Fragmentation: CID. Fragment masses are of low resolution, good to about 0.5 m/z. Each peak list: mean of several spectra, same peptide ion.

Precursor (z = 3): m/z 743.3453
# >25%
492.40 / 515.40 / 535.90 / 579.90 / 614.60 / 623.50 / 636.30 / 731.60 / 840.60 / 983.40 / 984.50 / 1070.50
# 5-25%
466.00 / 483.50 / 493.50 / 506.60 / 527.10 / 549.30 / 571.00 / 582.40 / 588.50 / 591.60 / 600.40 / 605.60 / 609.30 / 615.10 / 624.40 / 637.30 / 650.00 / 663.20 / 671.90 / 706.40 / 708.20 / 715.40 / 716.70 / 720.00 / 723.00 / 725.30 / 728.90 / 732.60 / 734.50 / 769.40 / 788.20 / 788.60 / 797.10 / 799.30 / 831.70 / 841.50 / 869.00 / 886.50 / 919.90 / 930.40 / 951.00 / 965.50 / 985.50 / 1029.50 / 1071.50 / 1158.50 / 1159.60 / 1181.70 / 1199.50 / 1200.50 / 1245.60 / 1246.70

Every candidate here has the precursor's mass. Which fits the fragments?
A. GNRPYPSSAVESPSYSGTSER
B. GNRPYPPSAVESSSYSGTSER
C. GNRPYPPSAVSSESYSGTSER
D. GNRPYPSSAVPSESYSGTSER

The answer is GNRPYPSSAVESPSYSGTSER, option A.

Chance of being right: 0.99
Peak annotations:
623.50 b12(2+)
983.40 y9
492.40 y9(2+) or y4
579.90 b11(2+)
1070.50 y10
984.50 y9 isotope
535.90 y10(2+)
515.40 b10(2+)
636.30 y6
840.60 b16(2+)
797.10 b15(2+)
549.30 y5
1199.50 y11
1158.50 b11
1071.50 y10 isotope
1245.60 b12
1029.50 b10
919.90 b18(2+)
799.30 y7
886.50 y8
715.40 b14(2+)
1246.70 b12 isotope
930.40 b9
671.90 b13(2+)
1200.50 y11 isotope
650.00 y12(2+)
1159.60 b11 isotope
706.40 b14-H2O(2+)
951.00 y18(2+)
869.00 b17(2+)
965.50 y9-H2O
637.30 y6 isotope
600.40 y11(2+)
720.00 y14-H2O(2+)
728.90 y14(2+)
466.00 b9(2+)